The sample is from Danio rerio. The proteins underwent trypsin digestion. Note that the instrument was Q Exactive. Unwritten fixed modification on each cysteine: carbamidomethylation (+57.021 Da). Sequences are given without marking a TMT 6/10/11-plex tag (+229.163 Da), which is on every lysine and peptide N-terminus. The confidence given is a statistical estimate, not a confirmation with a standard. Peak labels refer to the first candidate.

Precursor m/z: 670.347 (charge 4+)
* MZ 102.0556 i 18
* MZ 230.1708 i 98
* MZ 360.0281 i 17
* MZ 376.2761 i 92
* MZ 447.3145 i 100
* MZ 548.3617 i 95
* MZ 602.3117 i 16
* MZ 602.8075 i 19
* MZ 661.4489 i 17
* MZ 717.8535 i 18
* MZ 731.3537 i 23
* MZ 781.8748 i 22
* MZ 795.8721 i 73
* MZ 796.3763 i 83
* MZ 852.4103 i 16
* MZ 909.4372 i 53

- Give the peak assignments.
  376.2761 -> y1 +K, 447.3145 -> y2 +A, 548.3617 -> y3 +T, 661.4489 -> y4 +L, 602.3117 -> b8^2+, 731.3537 -> b10^2+ +EE, 795.8721 -> b11^2+ +E, 852.4103 -> b12^2+ +I, 909.4372 -> b13^2+ +N, 102.0556 -> immonium E, 230.1708 -> tag ion, 796.3763 -> b11^2+ isotope

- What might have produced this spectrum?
  ETTERLEDEEEINAELTAK - 99%

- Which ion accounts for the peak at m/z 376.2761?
  At m/z 376.2761 the ion is y1, which denotes the last residue (K), charge 1+.

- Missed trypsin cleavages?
  1 altogether: after R5.

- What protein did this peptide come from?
  Myosin heavy chain, fast skeletal muscle (zgc:66156, A0AB32TF38), residues 924 to 942; number of other genes with the same peptide: 9.

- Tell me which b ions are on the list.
  b8, b10, b11, b12 and b13.